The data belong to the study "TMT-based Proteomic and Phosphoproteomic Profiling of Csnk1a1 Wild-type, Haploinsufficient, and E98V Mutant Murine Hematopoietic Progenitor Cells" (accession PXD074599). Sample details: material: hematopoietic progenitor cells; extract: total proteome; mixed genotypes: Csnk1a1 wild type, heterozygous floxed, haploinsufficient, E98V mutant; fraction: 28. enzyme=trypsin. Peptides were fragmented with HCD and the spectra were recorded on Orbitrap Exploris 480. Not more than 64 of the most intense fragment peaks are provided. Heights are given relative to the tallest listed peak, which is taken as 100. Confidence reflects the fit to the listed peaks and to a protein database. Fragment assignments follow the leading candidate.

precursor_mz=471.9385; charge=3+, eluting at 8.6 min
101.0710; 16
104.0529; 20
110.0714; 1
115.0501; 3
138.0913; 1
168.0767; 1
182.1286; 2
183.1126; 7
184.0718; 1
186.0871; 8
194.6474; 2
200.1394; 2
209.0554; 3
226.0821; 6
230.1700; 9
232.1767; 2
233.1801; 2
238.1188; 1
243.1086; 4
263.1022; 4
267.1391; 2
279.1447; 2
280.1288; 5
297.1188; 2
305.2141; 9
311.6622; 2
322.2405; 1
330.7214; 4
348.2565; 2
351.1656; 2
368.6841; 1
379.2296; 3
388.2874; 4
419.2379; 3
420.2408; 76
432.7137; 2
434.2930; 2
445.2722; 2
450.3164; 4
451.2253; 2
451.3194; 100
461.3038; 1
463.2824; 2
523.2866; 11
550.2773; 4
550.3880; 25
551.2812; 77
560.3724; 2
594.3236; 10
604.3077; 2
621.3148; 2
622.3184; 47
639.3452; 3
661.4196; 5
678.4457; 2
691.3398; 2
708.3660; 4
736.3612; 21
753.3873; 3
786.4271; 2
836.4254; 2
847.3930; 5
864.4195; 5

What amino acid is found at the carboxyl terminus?
It is lysine (K).

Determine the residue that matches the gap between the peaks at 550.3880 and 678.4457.
The two peaks differ by 128.0577; this matches glutamine (Q), residue mass 128.0586.

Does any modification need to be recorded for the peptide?
Yes. Modification list: a TMTpro tag on the N-terminus and a TMTpro tag on K7.

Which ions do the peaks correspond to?
y(1) +K[TMTpro] (451.3194) | y(2) +V (550.3880) | y(3) +Q (678.4457) | b(1) +[TMTpro]-D (420.2408) | b(2) +M (551.2812) | b(3) +A (622.3184) | b(4) +N (736.3612) | b(5) +Q (864.4195) | y(1)-NH3 (434.2930) | y(3)-NH3 (661.4196) | b(3)-H2O (604.3077) | b(5)-NH3 (847.3930) | a(2) (523.2866) | a(3) (594.3236) | a(4) (708.3660) | a(5) (836.4254) | int(AN) (186.0871) | int(NQ) (243.1086) | immonium Q (101.0710) | immonium M (104.0529) | tag ion (305.2141)

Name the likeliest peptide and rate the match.
[TMTpro]-DMANQVK[TMTpro] [very high, 99%]

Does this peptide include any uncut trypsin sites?
No missed sites.